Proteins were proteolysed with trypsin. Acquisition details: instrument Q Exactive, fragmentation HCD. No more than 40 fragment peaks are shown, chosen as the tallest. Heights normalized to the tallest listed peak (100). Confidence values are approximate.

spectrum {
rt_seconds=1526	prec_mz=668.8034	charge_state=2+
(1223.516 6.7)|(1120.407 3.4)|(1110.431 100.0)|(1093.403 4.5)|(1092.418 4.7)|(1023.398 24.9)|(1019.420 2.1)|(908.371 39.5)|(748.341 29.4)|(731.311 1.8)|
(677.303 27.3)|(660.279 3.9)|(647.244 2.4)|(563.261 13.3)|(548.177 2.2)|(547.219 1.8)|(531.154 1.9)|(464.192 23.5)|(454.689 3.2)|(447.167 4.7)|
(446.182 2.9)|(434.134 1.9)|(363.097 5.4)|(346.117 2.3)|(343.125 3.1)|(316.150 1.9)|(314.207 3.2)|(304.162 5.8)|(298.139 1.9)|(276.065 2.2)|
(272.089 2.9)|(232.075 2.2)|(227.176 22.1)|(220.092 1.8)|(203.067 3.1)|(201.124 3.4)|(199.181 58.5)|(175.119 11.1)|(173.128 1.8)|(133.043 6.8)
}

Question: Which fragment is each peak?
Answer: 133.043 immonium C(cam); 173.128 int LS-CO; 175.119 y1; 199.181 a2; 201.124 int LS; 203.067 int SD; 227.176 b2; 232.075 int C(+57.02)A; 276.065 int DC(+57.02); 298.139 int LSD-H2O; 304.162 y2; 314.207 b3; 316.150 int LSD; 346.117 int C(+57.02)AN; 363.097 int SDC(+57.02); 434.134 int SDC(+57.02)A; 446.182 y3-H2O; 447.167 y3-NH3; 454.689 y7^2; 464.192 y3; 563.261 y4; 677.303 y5; 731.311 y6-NH3; 748.341 y6; 908.371 y7; 1023.398 y8; 1092.418 y9-H2O; 1093.403 y9-NH3; 1110.431 y9; 1223.516 y10

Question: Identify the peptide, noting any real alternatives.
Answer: LLSDC(+57.02)ANVC(+57.02)ER
Conf.: secure